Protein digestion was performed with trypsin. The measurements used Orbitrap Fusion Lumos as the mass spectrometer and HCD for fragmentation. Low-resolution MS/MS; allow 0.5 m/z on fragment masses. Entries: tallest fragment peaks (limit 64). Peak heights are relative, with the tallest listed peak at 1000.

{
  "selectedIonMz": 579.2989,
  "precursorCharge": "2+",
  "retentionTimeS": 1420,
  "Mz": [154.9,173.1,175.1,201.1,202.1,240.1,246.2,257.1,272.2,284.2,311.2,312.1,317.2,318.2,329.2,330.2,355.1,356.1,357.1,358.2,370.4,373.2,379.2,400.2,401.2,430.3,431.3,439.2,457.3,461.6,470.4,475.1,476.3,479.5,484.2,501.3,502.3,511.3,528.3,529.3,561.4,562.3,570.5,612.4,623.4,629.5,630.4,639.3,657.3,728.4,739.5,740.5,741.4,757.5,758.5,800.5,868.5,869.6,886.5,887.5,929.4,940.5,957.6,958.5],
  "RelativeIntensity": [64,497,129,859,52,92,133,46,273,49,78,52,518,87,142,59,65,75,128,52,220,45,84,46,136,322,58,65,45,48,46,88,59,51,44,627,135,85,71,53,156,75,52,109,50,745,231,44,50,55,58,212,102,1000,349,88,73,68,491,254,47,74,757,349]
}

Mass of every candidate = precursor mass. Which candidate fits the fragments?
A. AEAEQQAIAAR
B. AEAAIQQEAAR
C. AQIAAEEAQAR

AEAEQQAIAAR (A).

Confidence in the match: 0.99
Peaks accounted for: [(173.1, "a2"), (175.1, "y1"), (201.1, "b2"), (246.2, "y2"), (272.2, "b3"), (317.2, "y3"), (373.2, "a4"), (379.2, "y7²⁺"), (401.2, "b4"), (430.3, "y4"), (431.3, "y4 iso1"), (479.5, "y9²⁺"), (484.2, "y5-NH3"), (501.3, "y5"), (502.3, "y5 iso1"), (511.3, "b5-H2O"), (529.3, "b5"), (612.4, "y6-NH3"), (629.5, "y6"), (630.4, "y6 iso1"), (639.3, "b6-H2O"), (657.3, "b6"), (728.4, "b7"), (740.5, "y7-NH3"), (741.4, "y7-NH3 iso1"), (757.5, "y7"), (758.5, "y7 iso1"), (868.5, "y8-H2O"), (886.5, "y8"), (887.5, "y8 iso1"), (940.5, "y9-NH3"), (957.6, "y9"), (958.5, "y9 iso1")]